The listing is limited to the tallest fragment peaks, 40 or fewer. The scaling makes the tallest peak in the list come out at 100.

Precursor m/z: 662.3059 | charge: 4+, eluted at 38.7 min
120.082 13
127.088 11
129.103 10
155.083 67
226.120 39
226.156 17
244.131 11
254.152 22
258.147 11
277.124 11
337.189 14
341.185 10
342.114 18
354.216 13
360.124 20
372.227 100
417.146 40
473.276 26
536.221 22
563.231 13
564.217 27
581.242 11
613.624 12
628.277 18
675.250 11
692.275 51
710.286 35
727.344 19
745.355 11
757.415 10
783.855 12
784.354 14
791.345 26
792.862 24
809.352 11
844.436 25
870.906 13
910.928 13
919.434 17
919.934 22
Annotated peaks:
| m/z | ion |
|---|---|
| 372.227 | y3+ +PQK |
| 473.276 | y4+ +T |
| 844.436 | y7+ +SFH |
| 792.862 | y14++ |
| 870.906 | y16++ +GV |
| 919.434 | y17++ +P |
| 581.242 | b5+ |
| 710.286 | b6+ +E |
| 809.352 | b7+ +V |
| 791.345 | b22+++ |
| 129.103 | y1-H2O+ |
| 258.147 | y2-NH3+ |
| 354.216 | y3-H2O+ |
| 783.855 | y14-H2O++ |
| 784.354 | y14-NH3++ |
| 360.124 | b3-NH3+ |
| 417.146 | b4-NH3+ |
| 563.231 | b5-H2O+ |
| 564.217 | b5-NH3+ |
| 692.275 | b6-H2O+ |
| 745.355 | b7-CH4SO+ |
| 127.088 | int. PG-CO |
| 155.083 | int. PG |
| 226.120 | int. PQ |
| 244.131 | int. GVS |
| 254.152 | int. VPG |
| 341.185 | int. PGVS |
| 120.082 | Imm-F |
| 919.934 | y17++ M+1 |
Sequence: QTM[+15.9949]GFEVPGVSSEENGHSFHTPQK, 90%
PTMs: oxidation on M3
Monoisotopic mass: 2645.1816 Da
Error: +4.9 ppm
Matched intensity: 81%
Protein's organism: Homo sapiens
Measured neutral mass: 2645.194 Da
Residues the ladder does not order: Q1-F5, G9-V10, S11-H17, S18-H20, Q23-K24

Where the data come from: This sample is of Homo sapiens origin. Proteolytic enzyme: trypsin. Fragmentation used: HCD.